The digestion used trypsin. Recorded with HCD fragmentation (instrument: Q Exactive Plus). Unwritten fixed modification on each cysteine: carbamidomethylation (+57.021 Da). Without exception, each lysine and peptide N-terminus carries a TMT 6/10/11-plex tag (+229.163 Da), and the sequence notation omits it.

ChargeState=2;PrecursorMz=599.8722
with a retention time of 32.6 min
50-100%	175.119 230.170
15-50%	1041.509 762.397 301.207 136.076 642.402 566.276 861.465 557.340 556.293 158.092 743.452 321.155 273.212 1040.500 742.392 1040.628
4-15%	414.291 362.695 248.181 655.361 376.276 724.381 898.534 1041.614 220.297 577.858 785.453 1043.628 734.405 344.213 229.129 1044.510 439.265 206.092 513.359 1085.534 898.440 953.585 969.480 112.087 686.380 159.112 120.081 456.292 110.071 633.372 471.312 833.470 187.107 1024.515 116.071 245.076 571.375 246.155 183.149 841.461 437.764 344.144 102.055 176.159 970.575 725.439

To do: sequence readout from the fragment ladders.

The precursor appears at m/z 599.8722 with charge 2+; its neutral mass is 1197.730 Da.

y-ion ladder, read starting at the C-terminus, from H2O plus a proton (19.018):
y1 175.119: +156.101 = R
y2 246.155: +71.036 = A
y4 456.292: +210.137 = a mass that would fit L/I + P
y5 557.340: +101.048 = T
y6 686.380: +129.040 = E
y7 785.453: +99.073 = V
y8 898.534: +113.081 = L/I
Going from the last y ion to the whole peptide (MH+): 300.20 = A with the terminal +229.16

Take a proton (1.007) as the start and read the b series from the N-terminus:
b1 301.207: +300.200 = A with the terminal +229.16
b2 414.291: +113.084 = L/I
b3 513.359: +99.068 = V
b4 642.402: +129.043 = E
b5 743.452: +101.050 = T
b7 953.585: +210.133 = a mass that would fit L/I + P
Last b -> MH+ - H2O (whole peptide): 227.14 = a mass that would fit A + R, or L/I + N, or Q + V

Reading, N- to C-terminus: ALVET[210.133 Da]AR (unresolved stretches are given as masses). Leu and Ile weigh the same, so both are written L.

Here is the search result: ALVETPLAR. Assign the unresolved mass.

Gap 210.133 -> PL (210.137)
Peptide mass: 1197.728 Da (calculated).

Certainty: 99%
Peak identities: 175.119 (y1) | 246.155 (y2) | 456.292 (y4) | 557.340 (y5) | 686.380 (y6) | 785.453 (y7) | 898.534 (y8) | 301.207 (b1) | 414.291 (b2) | 513.359 (b3) | 642.402 (b4) | 743.452 (b5) | 953.585 (b7) | 158.092 (y1-17) | 229.129 (y2-17) | 439.265 (y4-17) | 725.439 (b5-18) | 273.212 (a1) | 102.055 (imm E) | 112.087 (imm R-17) | 230.170 (tag ion)